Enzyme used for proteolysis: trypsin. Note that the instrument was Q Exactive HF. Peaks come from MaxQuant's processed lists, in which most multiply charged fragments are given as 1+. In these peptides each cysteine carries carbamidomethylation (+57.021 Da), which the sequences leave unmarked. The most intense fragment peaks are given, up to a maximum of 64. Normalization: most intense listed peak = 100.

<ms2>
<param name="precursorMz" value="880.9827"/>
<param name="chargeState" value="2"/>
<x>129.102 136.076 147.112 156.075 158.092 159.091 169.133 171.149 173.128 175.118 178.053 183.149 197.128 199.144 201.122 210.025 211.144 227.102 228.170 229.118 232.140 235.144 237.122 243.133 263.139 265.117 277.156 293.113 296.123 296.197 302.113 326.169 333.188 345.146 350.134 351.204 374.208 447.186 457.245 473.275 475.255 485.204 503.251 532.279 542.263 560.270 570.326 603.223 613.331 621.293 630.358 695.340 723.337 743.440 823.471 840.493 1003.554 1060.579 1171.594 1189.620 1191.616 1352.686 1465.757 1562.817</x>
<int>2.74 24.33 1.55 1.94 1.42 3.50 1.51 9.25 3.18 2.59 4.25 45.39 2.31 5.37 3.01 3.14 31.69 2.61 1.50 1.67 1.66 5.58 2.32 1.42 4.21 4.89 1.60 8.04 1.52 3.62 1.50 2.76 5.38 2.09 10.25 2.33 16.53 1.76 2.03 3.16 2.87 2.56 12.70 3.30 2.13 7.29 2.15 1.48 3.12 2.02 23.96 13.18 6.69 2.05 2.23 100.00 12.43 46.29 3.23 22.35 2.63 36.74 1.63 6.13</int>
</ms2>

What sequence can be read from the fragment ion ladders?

Precursor m/z 880.9827, charge 2+, neutral mass 1759.951 Da.

y series, reading in from the C-terminus, initial value water plus a proton (19.018):
y1 175.118: +156.100 = R
y2 232.140: +57.022 = G
y3 333.188: +101.048 = T
y(n) 630.358: +297.170 = an unresolved gap
y(n) 743.440: +113.082 = L/I
y(n) 840.493: +97.053 = P
y(n) 1003.554: +163.061 = Y
y(n) 1060.579: +57.025 = G
y(n) 1189.620: +129.041 = E
y(n) 1352.686: +163.066 = Y
y(n) 1465.757: +113.071 = L/I
y(n) 1562.817: +97.060 = P
MH+ minus the last y ion: 198.14 = a mass that would fit V + V

b series | from N-terminus | start H+ (1.007):
b2 199.144: +198.137 = a mass that would fit V + V
b3 296.197: +97.053 = P

These steps get as far as [gap 198.137]PLYEGYPL[gap 297.170]TGR, leaving the gaps open. L is written for L/I.

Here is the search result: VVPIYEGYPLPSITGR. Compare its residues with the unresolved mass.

198.137: VV, 198.137 by calculation
297.170: PSI, 297.169 by calculation
Whole peptide: calculated 1759.951 Da, measured 1759.951.

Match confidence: 99%
Fragment ions: 175.118 y1 | 232.140 y2 | 333.188 y3 | 630.358 y6 | 743.440 y7 | 840.493 y8 | 1003.554 y9 | 1060.579 y10 | 1189.620 y11 | 1352.686 y12 | 1465.757 y13 | 1562.817 y14 | 199.144 b2 | 296.197 b3 | 158.092 y1-NH3 | 613.331 y6-NH3 | 823.471 y8-NH3 | 171.149 a2 | 169.133 VP-CO internal | 173.128 SI-CO internal | 183.149 PI-CO internal | 197.128 VP internal | 201.122 SI internal | 211.144 PI internal | 265.117 YE-CO internal | 277.156 IY internal | 293.113 YE internal | 350.134 YEG internal | 374.208 PIY internal | 447.186 EGYP internal | 473.275 VPIY internal | 503.251 PIYE internal | 560.270 PIYEG internal | 723.337 PIYEGY internal | 136.076 Y immonium